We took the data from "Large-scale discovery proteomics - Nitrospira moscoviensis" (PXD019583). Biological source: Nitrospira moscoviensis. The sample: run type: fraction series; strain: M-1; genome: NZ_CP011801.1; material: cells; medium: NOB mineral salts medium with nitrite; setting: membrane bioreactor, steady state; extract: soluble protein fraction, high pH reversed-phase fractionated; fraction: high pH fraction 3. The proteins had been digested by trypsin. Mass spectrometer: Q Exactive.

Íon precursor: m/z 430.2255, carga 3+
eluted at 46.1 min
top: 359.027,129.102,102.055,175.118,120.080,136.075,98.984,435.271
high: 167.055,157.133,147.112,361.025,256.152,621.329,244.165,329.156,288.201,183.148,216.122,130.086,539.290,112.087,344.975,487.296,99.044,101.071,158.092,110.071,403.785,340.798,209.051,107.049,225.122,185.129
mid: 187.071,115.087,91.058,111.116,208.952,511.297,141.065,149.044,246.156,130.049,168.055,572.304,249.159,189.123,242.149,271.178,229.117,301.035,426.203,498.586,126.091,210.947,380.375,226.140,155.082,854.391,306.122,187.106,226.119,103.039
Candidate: DGRPLEGEFLR [0.99]
Mods: none
Calculated mass: 1287.6571 Da
Precursor mass error: -1.9 ppm
Explained intensity: 31%
Cleavages seen: 7 of 10
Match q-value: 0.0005
Protein: histidine kinase (NITMOv2_2703, A0A0K2GE31)
Protein positions: 149-159
Precursor neutral mass: 1287.655 Da
Fragment ions: 102.06 -> immonium E; 175.12 -> y1; 120.08 -> immonium F; 435.27 -> y3; 621.33 -> y5; 329.16 -> b3; 288.20 -> y2; 539.29 -> b5; 112.09 -> immonium R-NH3; 158.09 -> y1-NH3; 511.30 -> a5; 271.18 -> y2-NH3; 426.20 -> b4; 854.39 -> b8